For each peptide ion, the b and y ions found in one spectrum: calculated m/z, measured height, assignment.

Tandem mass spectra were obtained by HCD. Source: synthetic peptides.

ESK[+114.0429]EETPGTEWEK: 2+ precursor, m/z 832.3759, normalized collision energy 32
MZ=147.113|INT=12 <y1>
MZ=276.155|INT=9 <y2>
MZ=459.220|INT=13 <b3>
MZ=462.235|INT=22 <y3>
MZ=591.277|INT=9 <y4>
MZ=724.339|INT=6 <y11^2+>
MZ=749.346|INT=7 <y6>
MZ=846.399|INT=100 <y7>
MZ=947.447|INT=26 <y8>
MZ=1076.490|INT=20 <y9>
MZ=1205.532|INT=28 <y10>

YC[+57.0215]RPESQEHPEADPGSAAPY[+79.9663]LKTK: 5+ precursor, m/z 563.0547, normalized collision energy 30
MZ=147.113|INT=2 <y1>
MZ=248.160|INT=2 <y2>
MZ=376.255|INT=2 <y3>
MZ=404.872|INT=2 <y11^3+>
MZ=415.215|INT=59 <y6^2+>
MZ=450.733|INT=13 <y7^2+>
MZ=480.202|INT=1 <b3>
MZ=489.340|INT=3 <y4>
MZ=533.888|INT=21 <b13^3+>
MZ=566.239|INT=3 <b14^3+>
MZ=585.246|INT=3 <b15^3+>
MZ=594.249|INT=5 <b9^2+>
MZ=606.805|INT=2 <y11^2+>
MZ=614.257|INT=2 <b16^3+>
MZ=707.296|INT=3 <b11^2+>
MZ=732.369|INT=5 <y5>
MZ=742.815|INT=6 <b12^2+>
MZ=800.328|INT=100 <b13^2+>
MZ=829.422|INT=67 <y6>
MZ=877.365|INT=32 <b15^2+>
MZ=900.459|INT=5 <y7>
MZ=920.881|INT=11 <b16^2+>
MZ=921.388|INT=14 <b7>
MZ=956.400|INT=3 <b17^2+>
MZ=971.496|INT=1 <y8>
MZ=1050.431|INT=2 <b8>
MZ=1187.490|INT=5 <b9>

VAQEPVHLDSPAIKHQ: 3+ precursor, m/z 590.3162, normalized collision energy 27
MZ=147.076|INT=15 <y1>
MZ=171.113|INT=48 <b2>
MZ=284.135|INT=31 <y2>
MZ=299.171|INT=19 <b3>
MZ=347.206|INT=19 <y6^2+>
MZ=381.201|INT=3 <b7^2+>
MZ=390.722|INT=15 <y7^2+>
MZ=412.230|INT=12 <y3>
MZ=428.214|INT=11 <b4>
MZ=448.235|INT=3 <y8^2+>
MZ=504.777|INT=2 <y9^2+>
MZ=525.314|INT=7 <y4>
MZ=538.772|INT=2 <b10^2+>
MZ=573.307|INT=20 <y10^2+>
MZ=596.352|INT=5 <y5>
MZ=622.841|INT=3 <y11^2+>
MZ=671.367|INT=100 <y12^2+>
MZ=693.404|INT=12 <y6>
MZ=735.889|INT=52 <y13^2+>
MZ=761.394|INT=5 <b7>
MZ=780.436|INT=13 <y7>
MZ=799.918|INT=82 <y14^2+>
MZ=811.936|INT=2 <b15^2+>
MZ=835.436|INT=96 <y15^2+>
MZ=895.463|INT=12 <y8>
MZ=989.505|INT=4 <b9>
MZ=1008.547|INT=9 <y9>
MZ=1076.537|INT=4 <b10>
MZ=1145.606|INT=5 <y10>
MZ=1244.675|INT=2 <y11>
MZ=1341.727|INT=3 <y12>

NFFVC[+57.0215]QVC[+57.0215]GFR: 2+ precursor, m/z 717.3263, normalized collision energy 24
MZ=175.119|INT=9 <y1>
MZ=262.119|INT=51 <b2>
MZ=322.187|INT=3 <y2>
MZ=379.209|INT=15 <y3>
MZ=409.187|INT=74 <b3>
MZ=463.702|INT=14 <y7^2+>
MZ=508.255|INT=13 <b4>
MZ=513.236|INT=5 <y8^2+>
MZ=539.240|INT=27 <y4>
MZ=586.771|INT=23 <y9^2+>
MZ=638.308|INT=18 <y5>
MZ=660.305|INT=6 <y10^2+>
MZ=668.286|INT=3 <b5>
MZ=766.366|INT=24 <y6>
MZ=796.345|INT=3 <b6>
MZ=895.413|INT=4 <b7>
MZ=926.397|INT=100 <y7>
MZ=1025.466|INT=73 <y8>
MZ=1172.534|INT=64 <y9>

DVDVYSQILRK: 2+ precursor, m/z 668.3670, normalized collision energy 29
MZ=147.113|INT=16 <y1>
MZ=215.103|INT=35 <b2>
MZ=303.214|INT=11 <y2>
MZ=330.130|INT=99 <b3>
MZ=416.298|INT=8 <y3>
MZ=429.198|INT=25 <b4>
MZ=454.272|INT=16 <y7^2+>
MZ=503.806|INT=18 <y8^2+>
MZ=529.382|INT=6 <y4>
MZ=561.319|INT=41 <y9^2+>
MZ=592.261|INT=6 <b5>
MZ=610.854|INT=12 <y10^2+>
MZ=657.441|INT=12 <y5>
MZ=744.473|INT=61 <y6>
MZ=907.536|INT=100 <y7>
MZ=1121.631|INT=46 <y9>